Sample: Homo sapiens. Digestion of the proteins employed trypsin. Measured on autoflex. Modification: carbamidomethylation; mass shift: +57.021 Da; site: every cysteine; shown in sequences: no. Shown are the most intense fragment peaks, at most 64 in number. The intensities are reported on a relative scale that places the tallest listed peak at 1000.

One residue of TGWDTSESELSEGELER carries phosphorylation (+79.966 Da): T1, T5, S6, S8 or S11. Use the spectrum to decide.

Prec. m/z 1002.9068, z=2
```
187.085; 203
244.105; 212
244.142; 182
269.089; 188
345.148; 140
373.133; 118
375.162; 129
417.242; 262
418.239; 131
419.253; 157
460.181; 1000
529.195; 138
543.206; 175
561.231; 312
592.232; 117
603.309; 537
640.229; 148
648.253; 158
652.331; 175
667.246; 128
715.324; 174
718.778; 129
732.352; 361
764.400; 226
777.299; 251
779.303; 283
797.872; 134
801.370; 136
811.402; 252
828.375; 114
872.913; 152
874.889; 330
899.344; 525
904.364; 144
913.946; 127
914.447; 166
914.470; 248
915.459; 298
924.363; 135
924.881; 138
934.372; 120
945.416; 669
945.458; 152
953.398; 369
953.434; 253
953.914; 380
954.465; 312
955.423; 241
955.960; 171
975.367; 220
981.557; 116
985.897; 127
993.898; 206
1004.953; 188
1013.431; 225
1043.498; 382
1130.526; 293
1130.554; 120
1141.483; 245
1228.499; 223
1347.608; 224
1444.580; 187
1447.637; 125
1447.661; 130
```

The site that agrees with y7 at 899.344 and y9 at 1141.483 is S11 and not S8. Checked against b7 at 777.299, y7 at 899.344 and y9 at 1141.483: S11 fits, no fit for S6. ion(s): b5 at 561.231, b7 at 777.299 and y7 at 899.344 | fits: S11 | does not fit: T5. The modification is placed on S11, which gives TGWDTSESELS(ph)EGELER.

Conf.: 0.99
Peak labels:
  244.105 internal-GW
  417.242 y3
  460.181 b4
  561.231 b5
  603.309 y5
  648.253 b6
  715.324 y6-NH3
  732.352 y6
  777.299 b7
  801.370 y7-H3PO4
  874.889 y15-H3PO4++
  899.344 y7
  914.447 y8-H3PO4
  953.914 precursor-H3PO4++
  975.367 b9-H2O
  993.898 precursor-H2O++
  1043.498 y9-H3PO4
  1130.526 y10-H3PO4
  1141.483 y9
  1228.499 y10
  1444.580 y12
  1447.661 y13-H3PO4